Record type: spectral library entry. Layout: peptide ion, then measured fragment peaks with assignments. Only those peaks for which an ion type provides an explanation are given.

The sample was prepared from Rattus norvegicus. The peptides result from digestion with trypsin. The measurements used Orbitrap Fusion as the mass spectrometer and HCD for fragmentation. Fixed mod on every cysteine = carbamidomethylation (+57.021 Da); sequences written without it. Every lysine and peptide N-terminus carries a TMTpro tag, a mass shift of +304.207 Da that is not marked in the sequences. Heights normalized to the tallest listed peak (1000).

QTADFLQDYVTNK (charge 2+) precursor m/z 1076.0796
120.08 112 imm F
136.08 53 imm Y
244.09 64 internal-QD
288.12 57 internal-TAD
305.21 669 whole tag
334.14 49 internal-ADF
405.28 204 a1
433.27 680 b1
451.32 1000 y1
506.32 85 a2
534.32 247 b2
548.34 78 y2-NH3
565.36 423 y2
577.36 58 a3
587.35 76 b3-H2O
605.36 230 b3
649.38 54 y3-NH3
666.41 617 y3
703.36 48 b4-NH3
720.38 912 b4
765.48 159 y4
839.46 64 a5
867.45 383 b5
928.54 326 y5
980.54 258 b6
1043.57 102 y6
1067.57 90 precursor-NH3^2+
1068.07 156 precursor-NH3^2+ isotope
1108.59 96 b7
1109.60 102 b7 isotope
1171.63 77 y7
1223.62 220 b8
1386.69 75 b9
1387.69 117 b9 isotope
1485.75 85 b10
Estimated probability: 99%